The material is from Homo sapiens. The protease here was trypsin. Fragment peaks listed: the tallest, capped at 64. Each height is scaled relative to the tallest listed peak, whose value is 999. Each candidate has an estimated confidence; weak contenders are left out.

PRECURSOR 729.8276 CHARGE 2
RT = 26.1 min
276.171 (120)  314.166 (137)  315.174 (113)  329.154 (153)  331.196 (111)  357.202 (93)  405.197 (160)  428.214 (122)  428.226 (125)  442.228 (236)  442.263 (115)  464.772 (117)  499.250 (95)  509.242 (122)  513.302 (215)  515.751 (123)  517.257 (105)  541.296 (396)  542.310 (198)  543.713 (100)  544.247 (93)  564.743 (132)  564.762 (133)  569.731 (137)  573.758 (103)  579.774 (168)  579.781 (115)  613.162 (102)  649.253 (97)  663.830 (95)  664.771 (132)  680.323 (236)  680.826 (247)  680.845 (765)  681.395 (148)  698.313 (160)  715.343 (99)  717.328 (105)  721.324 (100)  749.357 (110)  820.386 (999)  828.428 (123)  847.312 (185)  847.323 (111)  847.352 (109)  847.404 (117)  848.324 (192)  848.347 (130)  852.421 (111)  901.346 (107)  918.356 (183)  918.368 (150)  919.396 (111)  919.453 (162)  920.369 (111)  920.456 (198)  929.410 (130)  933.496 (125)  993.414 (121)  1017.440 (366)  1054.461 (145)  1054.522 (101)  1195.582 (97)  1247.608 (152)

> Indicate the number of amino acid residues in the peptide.
12 residues in total.

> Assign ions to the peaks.
820.386,y7-H3PO4
680.845,precursor-H3PO4++
541.296,b5
1017.440,y8
442.228,b4
680.323,y5
513.302,a5
918.356,y7
919.453,y8-H3PO4
405.197,y3
1054.461,b9
314.166,b3
664.771,y11-NH3++
828.428,b8-H3PO4
428.214,internal-AEQV
847.323,y6
721.324,precursor-NH3++

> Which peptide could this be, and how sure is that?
{"IAEQVAS[+79.9663]FQEEK": 0.99}

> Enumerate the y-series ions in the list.
y3, y5, y6, y7 and y8.